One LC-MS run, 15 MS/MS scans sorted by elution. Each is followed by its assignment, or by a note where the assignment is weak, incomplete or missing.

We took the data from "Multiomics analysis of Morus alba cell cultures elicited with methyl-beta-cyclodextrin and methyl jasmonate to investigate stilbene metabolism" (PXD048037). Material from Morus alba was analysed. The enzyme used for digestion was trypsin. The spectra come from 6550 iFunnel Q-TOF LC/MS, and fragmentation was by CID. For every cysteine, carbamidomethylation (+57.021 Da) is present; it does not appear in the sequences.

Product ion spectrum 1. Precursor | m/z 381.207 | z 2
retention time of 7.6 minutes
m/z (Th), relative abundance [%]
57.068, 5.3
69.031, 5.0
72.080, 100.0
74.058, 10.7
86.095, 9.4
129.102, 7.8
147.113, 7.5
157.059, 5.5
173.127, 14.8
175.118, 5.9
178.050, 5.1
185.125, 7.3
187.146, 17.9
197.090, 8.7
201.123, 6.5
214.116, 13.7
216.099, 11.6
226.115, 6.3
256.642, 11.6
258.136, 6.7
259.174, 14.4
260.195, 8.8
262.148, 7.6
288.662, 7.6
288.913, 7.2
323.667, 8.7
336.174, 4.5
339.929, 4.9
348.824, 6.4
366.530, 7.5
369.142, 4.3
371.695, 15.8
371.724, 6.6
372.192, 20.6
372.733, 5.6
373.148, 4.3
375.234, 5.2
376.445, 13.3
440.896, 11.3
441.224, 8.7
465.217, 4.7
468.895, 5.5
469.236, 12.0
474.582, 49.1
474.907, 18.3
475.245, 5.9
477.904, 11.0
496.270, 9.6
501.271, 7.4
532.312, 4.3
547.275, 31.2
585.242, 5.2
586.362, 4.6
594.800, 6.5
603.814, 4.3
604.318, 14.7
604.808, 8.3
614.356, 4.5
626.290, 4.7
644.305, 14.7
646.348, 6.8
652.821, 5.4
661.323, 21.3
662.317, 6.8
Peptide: VNGDISR via the M+1 peak
Assignment confidence: 90%
Formula: C30H53N11O12
Annotation: 72.080 (Imm-V); 86.095 (Imm-L/I); 175.118 (y1); 197.090 (b2-NH3); 214.116 (b2); 262.148 (y2); 369.142 (b4-NH3); 371.695 (prec-H2O²⁺); 372.192 (prec-NH3²⁺); 375.234 (y3); 547.275 (y5); 644.305 (y6-NH3); 661.323 (y6)

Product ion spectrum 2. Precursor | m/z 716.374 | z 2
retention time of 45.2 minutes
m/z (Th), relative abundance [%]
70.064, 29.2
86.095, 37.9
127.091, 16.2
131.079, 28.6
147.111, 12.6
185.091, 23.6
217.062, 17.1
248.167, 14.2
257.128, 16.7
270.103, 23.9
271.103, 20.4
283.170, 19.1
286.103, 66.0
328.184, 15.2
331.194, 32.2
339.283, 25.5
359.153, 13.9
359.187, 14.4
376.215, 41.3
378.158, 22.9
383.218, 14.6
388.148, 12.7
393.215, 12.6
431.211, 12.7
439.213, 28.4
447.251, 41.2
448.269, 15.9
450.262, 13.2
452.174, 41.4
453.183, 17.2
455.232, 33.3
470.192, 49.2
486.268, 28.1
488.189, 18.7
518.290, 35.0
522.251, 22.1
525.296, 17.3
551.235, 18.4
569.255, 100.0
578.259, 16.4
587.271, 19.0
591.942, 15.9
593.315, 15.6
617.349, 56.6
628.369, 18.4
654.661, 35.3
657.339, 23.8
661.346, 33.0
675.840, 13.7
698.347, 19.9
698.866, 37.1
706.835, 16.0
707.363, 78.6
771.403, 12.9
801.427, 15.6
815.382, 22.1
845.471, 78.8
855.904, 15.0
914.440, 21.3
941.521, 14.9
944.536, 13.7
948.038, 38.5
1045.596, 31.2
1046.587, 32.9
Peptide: [Formyl]-EAGTTVEVVAAQTK
Assignment confidence: 90%
Formula: C60H102N16O24
Annotation: 147.111 (y1); 286.103 (b3); 328.184 (int VEV); 359.187 (y3-NH3); 376.215 (y3); 431.211 (int TTVE); 447.251 (y4); 470.192 (b5-H2O); 488.189 (b5); 518.290 (y5); 569.255 (b6-H2O); 587.271 (b6); 593.315 (y12-H2O²⁺); 617.349 (y6); 707.363 (prec-H2O²⁺); 815.382 (b8); 845.471 (y8); 914.440 (b9); 944.536 (y9); 1045.596 (y10)

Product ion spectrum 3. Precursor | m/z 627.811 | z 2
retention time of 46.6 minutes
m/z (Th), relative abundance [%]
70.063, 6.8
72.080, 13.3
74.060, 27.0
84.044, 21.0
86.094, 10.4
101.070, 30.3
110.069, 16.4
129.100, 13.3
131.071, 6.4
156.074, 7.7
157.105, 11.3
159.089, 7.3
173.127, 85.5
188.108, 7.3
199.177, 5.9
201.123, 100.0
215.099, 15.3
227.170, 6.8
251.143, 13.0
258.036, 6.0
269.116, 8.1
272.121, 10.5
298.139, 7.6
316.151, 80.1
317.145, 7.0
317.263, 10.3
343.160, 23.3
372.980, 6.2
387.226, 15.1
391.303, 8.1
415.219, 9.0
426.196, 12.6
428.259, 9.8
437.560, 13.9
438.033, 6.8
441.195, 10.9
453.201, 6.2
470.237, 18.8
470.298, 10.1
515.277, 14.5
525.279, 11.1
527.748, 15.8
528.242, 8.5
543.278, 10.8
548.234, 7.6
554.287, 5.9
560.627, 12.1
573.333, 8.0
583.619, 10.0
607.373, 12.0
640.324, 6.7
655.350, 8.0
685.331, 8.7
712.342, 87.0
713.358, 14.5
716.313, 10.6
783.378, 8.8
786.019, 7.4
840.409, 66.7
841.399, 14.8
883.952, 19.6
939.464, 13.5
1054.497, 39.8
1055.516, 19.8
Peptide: TVDVGAPQLSMH
Assignment confidence: 99%
Formula: C53H87N15O18S | Peptide ends: one end was not made by the enzyme
Annotation: 70.063 (Imm-P); 72.080 (Imm-V); 74.060 (a1); 84.044 (Imm-Q-NH3); 86.094 (Imm-L/I); 101.070 (Imm-Q); 110.069 (Imm-H); 156.074 (y1); 173.127 (a2); 201.123 (b2); 272.121 (int DVG); 298.139 (b3-H2O); 316.151 (b3); 343.160 (int DVGA); 415.219 (b4); 470.237 (y9²⁺); 515.277 (a6); 527.748 (y10²⁺); 543.278 (b6); 640.324 (b7); 712.342 (y6); 783.378 (y7); 840.409 (y8); 939.464 (y9); 1054.497 (y10)

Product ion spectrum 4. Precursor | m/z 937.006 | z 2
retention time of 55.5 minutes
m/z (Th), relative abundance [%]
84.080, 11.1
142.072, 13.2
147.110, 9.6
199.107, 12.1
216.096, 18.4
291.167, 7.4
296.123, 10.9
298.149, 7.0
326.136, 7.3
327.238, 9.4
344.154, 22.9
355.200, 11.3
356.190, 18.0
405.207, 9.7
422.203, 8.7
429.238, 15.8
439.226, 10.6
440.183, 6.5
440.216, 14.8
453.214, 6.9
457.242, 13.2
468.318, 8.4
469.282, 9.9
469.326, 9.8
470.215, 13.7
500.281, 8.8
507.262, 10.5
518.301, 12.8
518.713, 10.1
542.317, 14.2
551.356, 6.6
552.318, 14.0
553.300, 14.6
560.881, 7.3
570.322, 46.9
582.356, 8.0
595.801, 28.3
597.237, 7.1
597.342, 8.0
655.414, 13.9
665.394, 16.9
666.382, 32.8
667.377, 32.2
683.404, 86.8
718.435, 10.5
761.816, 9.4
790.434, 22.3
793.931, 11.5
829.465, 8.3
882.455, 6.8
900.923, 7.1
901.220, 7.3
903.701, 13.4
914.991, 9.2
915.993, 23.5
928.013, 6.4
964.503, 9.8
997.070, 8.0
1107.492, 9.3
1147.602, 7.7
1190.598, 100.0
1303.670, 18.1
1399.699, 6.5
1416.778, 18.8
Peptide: TNAGILLPESSTK[Carbamyl]LNSGK
Assignment confidence: 85%
Formula: C79H137N23O29
Annotation: 84.080 (Imm-K-NH3); 147.110 (y1); 216.096 (b2); 291.167 (y3); 344.154 (b4); 356.190 (int NAGI); 405.207 (y4); 439.226 (b5-H2O); 440.216 (b5-NH3); 457.242 (b5); 500.281 (y5-H2O); 518.301 (y5); 552.318 (b6-H2O); 553.300 (b6-NH3); 570.322 (b6); 595.801 (y11²⁺); 655.414 (a7); 665.394 (b7-H2O); 666.382 (b7-NH3); 683.404 (b7); 790.434 (y7); 793.931 (y15²⁺); 829.465 (y16²⁺); 928.013 (prec-H2O²⁺); 964.503 (y9); 1190.598 (y11); 1303.670 (y12); 1416.778 (y13)

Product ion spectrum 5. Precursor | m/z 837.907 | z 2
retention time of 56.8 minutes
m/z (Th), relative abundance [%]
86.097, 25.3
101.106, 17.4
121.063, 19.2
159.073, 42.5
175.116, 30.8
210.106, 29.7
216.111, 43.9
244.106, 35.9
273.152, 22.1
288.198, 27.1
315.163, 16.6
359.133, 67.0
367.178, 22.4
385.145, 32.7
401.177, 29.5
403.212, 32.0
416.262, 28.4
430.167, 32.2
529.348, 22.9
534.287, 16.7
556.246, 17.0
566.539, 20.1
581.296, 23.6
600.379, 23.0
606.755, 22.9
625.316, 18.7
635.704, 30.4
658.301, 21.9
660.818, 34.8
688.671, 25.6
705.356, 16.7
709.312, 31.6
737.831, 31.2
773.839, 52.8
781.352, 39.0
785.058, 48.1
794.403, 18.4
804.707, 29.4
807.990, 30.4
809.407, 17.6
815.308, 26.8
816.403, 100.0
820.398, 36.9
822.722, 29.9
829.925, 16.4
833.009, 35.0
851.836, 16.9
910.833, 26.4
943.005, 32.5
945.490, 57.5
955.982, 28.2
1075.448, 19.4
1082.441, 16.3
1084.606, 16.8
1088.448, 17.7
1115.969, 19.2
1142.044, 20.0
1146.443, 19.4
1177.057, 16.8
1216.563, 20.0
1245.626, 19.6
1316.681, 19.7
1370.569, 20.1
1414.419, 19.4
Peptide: GWDAK[Carbamyl]ETDEALQLR
Assignment confidence: 90%
Formula: C71H111N21O26
Annotation: 86.097 (Imm-L/I); 175.116 (y1); 216.111 (a2); 244.106 (b2); 288.198 (y2); 359.133 (b3); 416.262 (y3); 430.167 (b4); 529.348 (y4); 600.379 (y5); 809.407 (y13²⁺); 945.490 (y8); 1075.448 (b9); 1146.443 (b10); 1245.626 (y10); 1316.681 (y11); 1370.569 (b12-NH3)

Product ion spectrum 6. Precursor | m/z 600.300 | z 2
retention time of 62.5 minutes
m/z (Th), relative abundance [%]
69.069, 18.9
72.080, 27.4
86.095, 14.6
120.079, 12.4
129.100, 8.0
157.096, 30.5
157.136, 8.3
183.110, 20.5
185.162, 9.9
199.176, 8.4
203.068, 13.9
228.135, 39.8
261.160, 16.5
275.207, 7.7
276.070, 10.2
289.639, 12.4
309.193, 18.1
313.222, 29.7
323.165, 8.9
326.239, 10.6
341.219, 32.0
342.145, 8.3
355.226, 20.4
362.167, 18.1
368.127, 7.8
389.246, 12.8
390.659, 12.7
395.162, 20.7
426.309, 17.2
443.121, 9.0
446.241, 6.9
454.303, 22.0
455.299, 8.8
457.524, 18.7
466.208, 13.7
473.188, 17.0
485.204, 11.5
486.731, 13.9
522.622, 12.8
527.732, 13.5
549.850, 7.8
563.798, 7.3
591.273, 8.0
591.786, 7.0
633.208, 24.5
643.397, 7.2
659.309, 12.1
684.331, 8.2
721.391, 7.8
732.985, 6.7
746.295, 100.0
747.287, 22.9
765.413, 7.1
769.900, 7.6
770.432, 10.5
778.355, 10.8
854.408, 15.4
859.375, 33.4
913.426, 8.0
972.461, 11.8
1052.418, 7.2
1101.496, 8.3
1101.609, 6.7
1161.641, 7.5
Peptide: VGALLLCDMAH
Assignment confidence: 99%
Formula: C51H86N14O15S2 | Peptide ends: one end was not made by the enzyme
Annotation: 72.080 (Imm-V); 86.095 (Imm-L/I); 129.100 (a2); 157.096 (b2); 228.135 (b3); 313.222 (a4); 341.219 (b4); 426.309 (a5); 454.303 (b5); 473.188 (y4); 486.731 (y8²⁺); 591.786 (prec-NH3²⁺); 633.208 (y5); 746.295 (y6); 859.375 (y7); 972.461 (y8)

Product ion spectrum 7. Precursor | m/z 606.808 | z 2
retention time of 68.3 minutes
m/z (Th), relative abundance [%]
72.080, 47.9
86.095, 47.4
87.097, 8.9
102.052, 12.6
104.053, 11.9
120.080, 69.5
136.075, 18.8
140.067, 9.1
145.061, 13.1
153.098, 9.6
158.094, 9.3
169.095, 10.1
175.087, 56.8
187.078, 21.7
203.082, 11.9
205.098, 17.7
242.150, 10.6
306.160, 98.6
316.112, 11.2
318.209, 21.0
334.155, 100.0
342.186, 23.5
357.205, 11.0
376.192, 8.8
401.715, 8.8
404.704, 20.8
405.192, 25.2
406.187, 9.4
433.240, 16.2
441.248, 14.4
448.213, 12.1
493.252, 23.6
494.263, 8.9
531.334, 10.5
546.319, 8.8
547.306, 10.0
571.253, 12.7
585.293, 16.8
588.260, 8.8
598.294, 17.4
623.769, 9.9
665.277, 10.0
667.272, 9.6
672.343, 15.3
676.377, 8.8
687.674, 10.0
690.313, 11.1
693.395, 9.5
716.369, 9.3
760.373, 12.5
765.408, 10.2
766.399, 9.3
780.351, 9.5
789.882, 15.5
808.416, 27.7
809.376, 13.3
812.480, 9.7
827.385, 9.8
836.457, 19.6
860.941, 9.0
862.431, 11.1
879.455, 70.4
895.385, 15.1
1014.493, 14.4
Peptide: FWADFIDK[Carbamyl]K
Assignment confidence: 55%
Next best: FWADFIDKK[Carbamyl] (30%)
Annotation, taking the likeliest candidate: 86.095 (Imm-L/I); 87.097 (Imm-L/I isotope); 120.080 (Imm-F); 306.160 (a2); 318.209 (y2); 334.155 (b2); 405.192 (b3); 433.240 (y3); 546.319 (y4); 598.294 (prec-NH3²⁺); 676.377 (y5-NH3); 693.395 (y5); 808.416 (y6); 862.431 (y7-NH3); 879.455 (y7); 895.385 (b7)

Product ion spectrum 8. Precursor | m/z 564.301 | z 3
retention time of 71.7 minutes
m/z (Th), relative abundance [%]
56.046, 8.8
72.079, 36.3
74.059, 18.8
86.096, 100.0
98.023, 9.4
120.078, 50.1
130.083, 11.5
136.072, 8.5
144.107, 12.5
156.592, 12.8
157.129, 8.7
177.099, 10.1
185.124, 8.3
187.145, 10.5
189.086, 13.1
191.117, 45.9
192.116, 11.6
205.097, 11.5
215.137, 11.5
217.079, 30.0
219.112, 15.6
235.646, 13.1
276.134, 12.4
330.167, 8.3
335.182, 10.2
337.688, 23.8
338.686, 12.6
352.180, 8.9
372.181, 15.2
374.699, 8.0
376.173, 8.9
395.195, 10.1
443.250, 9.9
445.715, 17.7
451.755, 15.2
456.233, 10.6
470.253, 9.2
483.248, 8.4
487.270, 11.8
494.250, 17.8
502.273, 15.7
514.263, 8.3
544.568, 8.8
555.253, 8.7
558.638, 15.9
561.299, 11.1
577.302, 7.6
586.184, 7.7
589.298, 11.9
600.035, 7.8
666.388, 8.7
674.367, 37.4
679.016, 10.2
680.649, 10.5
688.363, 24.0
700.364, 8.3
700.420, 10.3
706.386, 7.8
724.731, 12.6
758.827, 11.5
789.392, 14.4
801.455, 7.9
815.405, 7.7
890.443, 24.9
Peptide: AFGAELVLTDPAKGMK[Carbamyl]
Assignment confidence: 60%
Next best: AFGAELVLTDPAK[Carbamyl]GMK (30%)
Annotation, taking the likeliest candidate: 72.079 (Imm-V); 74.059 (Imm-T); 86.096 (Imm-L/I); 120.078 (Imm-F); 191.117 (a2); 205.097 (int FG); 219.112 (b2); 276.134 (b3); 330.167 (int LTD); 337.688 (y6²⁺); 395.195 (y7²⁺); 445.715 (y8²⁺); 502.273 (y9²⁺); 561.299 (a6); 577.302 (y5); 589.298 (b6); 674.367 (y6); 688.363 (b7); 789.392 (y7); 801.455 (b8); 890.443 (y8)

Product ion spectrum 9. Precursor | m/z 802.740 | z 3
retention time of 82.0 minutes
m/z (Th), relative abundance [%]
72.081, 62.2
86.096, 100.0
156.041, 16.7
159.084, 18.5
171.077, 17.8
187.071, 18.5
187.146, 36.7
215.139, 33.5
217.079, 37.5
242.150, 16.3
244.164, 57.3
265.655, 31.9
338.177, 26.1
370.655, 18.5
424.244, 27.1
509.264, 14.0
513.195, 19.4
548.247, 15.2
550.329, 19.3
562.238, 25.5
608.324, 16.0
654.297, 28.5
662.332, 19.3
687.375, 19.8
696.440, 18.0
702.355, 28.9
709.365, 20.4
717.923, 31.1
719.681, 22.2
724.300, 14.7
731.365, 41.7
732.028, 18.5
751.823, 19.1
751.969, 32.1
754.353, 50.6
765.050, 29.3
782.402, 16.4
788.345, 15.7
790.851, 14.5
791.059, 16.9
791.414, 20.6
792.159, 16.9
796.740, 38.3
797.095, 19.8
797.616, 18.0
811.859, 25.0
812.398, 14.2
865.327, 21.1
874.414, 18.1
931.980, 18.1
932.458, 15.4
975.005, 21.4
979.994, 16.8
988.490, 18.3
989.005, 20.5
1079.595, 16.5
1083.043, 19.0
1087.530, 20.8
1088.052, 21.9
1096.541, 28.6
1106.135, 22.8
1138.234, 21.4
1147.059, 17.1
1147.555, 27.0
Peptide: not identified

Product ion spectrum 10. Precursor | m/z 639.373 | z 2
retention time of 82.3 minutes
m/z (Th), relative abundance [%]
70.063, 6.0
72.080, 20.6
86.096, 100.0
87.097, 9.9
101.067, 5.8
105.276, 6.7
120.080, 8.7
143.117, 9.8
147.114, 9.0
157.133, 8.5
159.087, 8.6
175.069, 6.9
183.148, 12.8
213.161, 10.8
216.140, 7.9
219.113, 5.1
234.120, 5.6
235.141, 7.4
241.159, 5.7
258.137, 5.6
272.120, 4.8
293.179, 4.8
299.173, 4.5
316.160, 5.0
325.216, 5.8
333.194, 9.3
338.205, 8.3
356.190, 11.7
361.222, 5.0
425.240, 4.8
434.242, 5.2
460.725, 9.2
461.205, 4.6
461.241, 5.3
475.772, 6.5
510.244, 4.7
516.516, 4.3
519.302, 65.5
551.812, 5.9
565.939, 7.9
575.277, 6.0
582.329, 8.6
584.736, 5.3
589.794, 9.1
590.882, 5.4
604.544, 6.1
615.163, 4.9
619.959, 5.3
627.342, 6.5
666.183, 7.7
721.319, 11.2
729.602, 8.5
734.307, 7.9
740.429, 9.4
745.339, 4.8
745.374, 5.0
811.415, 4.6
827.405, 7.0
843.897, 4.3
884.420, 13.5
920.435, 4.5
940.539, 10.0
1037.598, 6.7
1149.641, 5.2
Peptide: [Formyl]-VLPSIIHETLK
Assignment confidence: 85%
Formula: C59H100N14O17
Annotation: 70.063 (Imm-P); 72.080 (Imm-V); 86.096 (Imm-L/I); 87.097 (Imm-L/I isotope); 147.114 (y1); 213.161 (a2); 241.159 (b2); 338.205 (b3); 425.240 (b4); 519.302 (y9²⁺); 627.342 (y5); 740.429 (y6); 940.539 (y8); 1037.598 (y9)

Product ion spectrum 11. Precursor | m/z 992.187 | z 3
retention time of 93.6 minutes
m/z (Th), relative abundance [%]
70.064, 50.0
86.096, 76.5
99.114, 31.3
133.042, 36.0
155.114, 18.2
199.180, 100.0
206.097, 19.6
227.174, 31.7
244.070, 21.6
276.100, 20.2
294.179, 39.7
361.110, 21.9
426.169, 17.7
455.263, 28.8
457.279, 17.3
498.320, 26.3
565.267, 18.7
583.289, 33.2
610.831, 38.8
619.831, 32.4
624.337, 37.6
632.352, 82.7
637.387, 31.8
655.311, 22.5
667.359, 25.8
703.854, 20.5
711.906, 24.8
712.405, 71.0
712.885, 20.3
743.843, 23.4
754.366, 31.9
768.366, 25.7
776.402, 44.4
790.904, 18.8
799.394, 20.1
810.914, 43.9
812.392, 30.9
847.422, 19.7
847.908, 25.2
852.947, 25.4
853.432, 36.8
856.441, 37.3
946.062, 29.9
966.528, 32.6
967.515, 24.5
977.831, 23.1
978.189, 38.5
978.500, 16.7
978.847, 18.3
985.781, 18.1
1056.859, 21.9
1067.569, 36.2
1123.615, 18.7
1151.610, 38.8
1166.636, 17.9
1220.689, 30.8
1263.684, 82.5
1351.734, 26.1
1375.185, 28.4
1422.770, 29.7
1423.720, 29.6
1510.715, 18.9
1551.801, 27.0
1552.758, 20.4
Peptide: LIMGSVSNHVISLAECPVTIVK[Carbamyl]DSSFK
Assignment confidence: 85%
Formula: C130H216N34O41S2
Annotation: 70.064 (Imm-P); 86.096 (Imm-L/I); 133.042 (Imm-C(cam)); 199.180 (a2); 227.174 (b2); 276.100 (int MGS); 294.179 (y2); 565.267 (y5-H2O); 610.831 (b12-H2O²⁺); 619.831 (b12²⁺); 632.352 (y11²⁺); 667.359 (b13-H2O²⁺); 703.854 (y12-NH3²⁺); 711.906 (b14²⁺); 754.366 (y6); 768.366 (y13-NH3²⁺); 776.402 (b15²⁺); 812.392 (y14²⁺); 847.422 (b16-H2O²⁺); 847.908 (b16-NH3²⁺); 853.432 (y7); 856.441 (b16²⁺); 966.528 (y8); 1067.569 (y9); 1151.610 (b11); 1166.636 (y10); 1263.684 (y11); 1351.734 (b13); 1422.770 (b14); 1423.720 (y12); 1551.801 (b15); 1552.758 (y13)

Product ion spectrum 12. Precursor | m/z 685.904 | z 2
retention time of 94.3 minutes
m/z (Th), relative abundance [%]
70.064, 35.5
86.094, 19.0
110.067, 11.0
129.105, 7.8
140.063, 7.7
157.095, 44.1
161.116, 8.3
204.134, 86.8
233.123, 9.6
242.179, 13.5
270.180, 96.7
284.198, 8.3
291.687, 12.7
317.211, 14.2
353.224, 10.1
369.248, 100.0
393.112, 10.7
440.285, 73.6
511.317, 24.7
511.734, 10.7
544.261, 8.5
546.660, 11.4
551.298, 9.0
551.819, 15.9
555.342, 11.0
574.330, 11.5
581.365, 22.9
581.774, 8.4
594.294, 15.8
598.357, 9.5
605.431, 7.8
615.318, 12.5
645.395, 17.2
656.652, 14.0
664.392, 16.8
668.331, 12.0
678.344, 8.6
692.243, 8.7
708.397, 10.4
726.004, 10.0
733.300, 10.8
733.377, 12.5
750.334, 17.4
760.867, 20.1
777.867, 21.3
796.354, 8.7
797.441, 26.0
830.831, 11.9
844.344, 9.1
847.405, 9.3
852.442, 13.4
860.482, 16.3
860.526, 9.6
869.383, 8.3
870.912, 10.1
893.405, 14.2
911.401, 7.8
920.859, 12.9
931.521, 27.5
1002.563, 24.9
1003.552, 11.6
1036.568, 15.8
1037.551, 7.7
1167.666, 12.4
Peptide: [Carbamyl]-LLVAASQAGSLIGK
Assignment confidence: 90%
Formula: C60H107N17O19
Annotation: 86.094 (Imm-L/I); 157.095 (b1); 204.134 (y2); 270.180 (b2); 284.198 (int LVA); 369.248 (b3); 440.285 (b4); 511.317 (b5); 598.357 (b6); 645.395 (y7); 708.397 (b7-H2O); 797.441 (b8); 860.482 (y9); 931.521 (y10); 1002.563 (y11); 1036.568 (b11-H2O); 1037.551 (b11-NH3); 1167.666 (b12)

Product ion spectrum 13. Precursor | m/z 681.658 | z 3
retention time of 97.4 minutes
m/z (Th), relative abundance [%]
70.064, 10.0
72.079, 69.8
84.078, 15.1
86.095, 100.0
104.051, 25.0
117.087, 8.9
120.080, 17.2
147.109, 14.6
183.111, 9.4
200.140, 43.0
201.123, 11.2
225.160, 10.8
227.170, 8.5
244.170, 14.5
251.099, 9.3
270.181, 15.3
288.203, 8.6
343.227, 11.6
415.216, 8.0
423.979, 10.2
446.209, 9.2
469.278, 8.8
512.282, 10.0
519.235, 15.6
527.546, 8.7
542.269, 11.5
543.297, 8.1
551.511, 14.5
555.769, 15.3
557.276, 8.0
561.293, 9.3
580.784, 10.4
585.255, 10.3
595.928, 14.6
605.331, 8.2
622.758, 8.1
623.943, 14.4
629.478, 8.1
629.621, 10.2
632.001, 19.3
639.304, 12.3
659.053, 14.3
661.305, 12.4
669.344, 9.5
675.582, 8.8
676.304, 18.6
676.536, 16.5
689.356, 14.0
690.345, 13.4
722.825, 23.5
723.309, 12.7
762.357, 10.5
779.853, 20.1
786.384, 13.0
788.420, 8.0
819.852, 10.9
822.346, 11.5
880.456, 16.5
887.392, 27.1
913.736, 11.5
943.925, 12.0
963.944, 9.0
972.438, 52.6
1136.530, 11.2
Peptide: unknown

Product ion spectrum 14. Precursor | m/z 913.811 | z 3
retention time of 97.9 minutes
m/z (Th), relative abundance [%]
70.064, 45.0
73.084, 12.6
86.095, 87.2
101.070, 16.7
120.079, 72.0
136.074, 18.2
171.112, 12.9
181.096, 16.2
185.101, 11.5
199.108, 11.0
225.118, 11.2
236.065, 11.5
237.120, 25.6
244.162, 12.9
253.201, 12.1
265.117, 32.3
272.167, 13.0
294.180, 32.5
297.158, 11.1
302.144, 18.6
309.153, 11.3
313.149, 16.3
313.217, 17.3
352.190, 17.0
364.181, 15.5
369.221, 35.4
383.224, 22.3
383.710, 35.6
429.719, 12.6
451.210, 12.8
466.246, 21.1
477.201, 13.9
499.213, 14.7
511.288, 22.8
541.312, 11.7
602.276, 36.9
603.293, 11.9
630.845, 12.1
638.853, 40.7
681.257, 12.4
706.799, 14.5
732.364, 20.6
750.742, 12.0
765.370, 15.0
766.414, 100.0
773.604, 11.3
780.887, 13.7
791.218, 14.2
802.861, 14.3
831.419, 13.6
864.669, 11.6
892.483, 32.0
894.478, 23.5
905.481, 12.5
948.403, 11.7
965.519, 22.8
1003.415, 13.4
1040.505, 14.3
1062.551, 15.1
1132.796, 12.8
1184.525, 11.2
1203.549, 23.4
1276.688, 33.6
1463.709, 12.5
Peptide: TYVSSNLFAGYFLPTLAQPGATAPPR
Assignment confidence: 99%
Formula: C128H191N31O36 | Peptide ends: one end was not made by the enzyme
Annotation: 70.064 (Imm-P); 86.095 (Imm-L/I); 101.070 (Imm-Q); 120.079 (Imm-F); 136.074 (Imm-Y); 171.112 (int PT-CO); 181.096 (int PT-H2O); 199.108 (int PT); 237.120 (a2); 265.117 (b2); 272.167 (y2); 352.190 (y3-NH3); 364.181 (b3); 369.221 (y3); 383.224 (int PTLA); 383.710 (y8²⁺); 451.210 (b4); 541.312 (y5); 638.853 (y13²⁺); 765.370 (b7); 766.414 (y8); 894.478 (y9); 905.481 (y18-H2O²⁺); 965.519 (y10); 1040.505 (b10); 1203.549 (b11); 1276.688 (y13); 1463.709 (b13)

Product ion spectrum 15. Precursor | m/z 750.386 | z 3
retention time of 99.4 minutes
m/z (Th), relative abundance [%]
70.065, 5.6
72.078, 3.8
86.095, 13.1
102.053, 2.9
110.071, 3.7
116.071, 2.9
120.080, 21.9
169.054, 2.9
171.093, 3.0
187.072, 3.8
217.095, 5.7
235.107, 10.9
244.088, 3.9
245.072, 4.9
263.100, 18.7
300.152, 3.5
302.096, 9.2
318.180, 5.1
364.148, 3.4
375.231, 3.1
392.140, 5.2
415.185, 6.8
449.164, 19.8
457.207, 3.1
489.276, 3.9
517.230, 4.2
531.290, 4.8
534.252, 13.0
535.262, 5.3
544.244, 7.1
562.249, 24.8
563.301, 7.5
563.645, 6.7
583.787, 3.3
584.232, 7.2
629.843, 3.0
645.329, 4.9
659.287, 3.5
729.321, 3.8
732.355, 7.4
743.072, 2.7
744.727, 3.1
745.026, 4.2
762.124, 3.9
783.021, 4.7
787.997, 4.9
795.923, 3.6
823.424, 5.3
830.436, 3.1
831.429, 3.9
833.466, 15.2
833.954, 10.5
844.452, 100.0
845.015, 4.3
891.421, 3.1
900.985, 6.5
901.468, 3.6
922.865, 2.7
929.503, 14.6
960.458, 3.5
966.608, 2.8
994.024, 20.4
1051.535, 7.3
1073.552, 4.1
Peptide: no confident match